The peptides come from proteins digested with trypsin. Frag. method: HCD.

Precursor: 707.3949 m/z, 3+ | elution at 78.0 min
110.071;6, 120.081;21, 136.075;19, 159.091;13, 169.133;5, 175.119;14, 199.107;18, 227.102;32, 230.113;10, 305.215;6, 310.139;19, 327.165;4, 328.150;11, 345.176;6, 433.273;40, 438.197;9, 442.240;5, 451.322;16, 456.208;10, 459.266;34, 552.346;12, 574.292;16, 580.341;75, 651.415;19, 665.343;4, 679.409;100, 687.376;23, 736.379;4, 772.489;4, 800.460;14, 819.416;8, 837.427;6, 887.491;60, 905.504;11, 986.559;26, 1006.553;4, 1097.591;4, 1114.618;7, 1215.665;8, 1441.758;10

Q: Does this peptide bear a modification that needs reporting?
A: Yes, namely a TMTpro tag on the N-terminus.

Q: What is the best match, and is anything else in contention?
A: (+304.21)-QFVPETQVSLLDNGLR
Chance of being right: 0.99

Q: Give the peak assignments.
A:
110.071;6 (?), 120.081;21 (immonium F), 136.075;19 (?), 159.091;13 (?), 169.133;5 (?), 175.119;14 (y1), 199.107;18 (int PE-28), 227.102;32 (int PE), 230.113;10 (int TQ), 305.215;6 (cleaved tag), 310.139;19 (int PET-18), 327.165;4 (?), 328.150;11 (int PET), 345.176;6 (?), 433.273;40 (b1), 438.197;9 (?), 442.240;5 (y4-17), 451.322;16 (?), 456.208;10 (int PETQ), 459.266;34 (y4), 552.346;12 (a2), 574.292;16 (y5), 580.341;75 (b2), 651.415;19 (a3), 665.343;4 (?), 679.409;100 (b3), 687.376;23 (y6), 736.379;4 (?), 772.489;4 (?), 800.460;14 (y7), 819.416;8 (?), 837.427;6 (?), 887.491;60 (y8), 905.504;11 (b5), 986.559;26 (y9), 1006.553;4 (b6), 1097.591;4 (y10-17), 1114.618;7 (y10), 1215.665;8 (y11), 1441.758;10 (y13)

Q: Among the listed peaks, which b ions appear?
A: b1, b2, b3, b5 and b6.

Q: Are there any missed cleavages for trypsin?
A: Missed cleavages: none.

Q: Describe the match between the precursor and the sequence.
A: Calc. m/z 707.3939, error +1.4 ppm.

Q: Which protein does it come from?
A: Cytochrome b-c1 complex subunit 1, mitochondrial (UQCRC1, P31930), residues 43 to 58.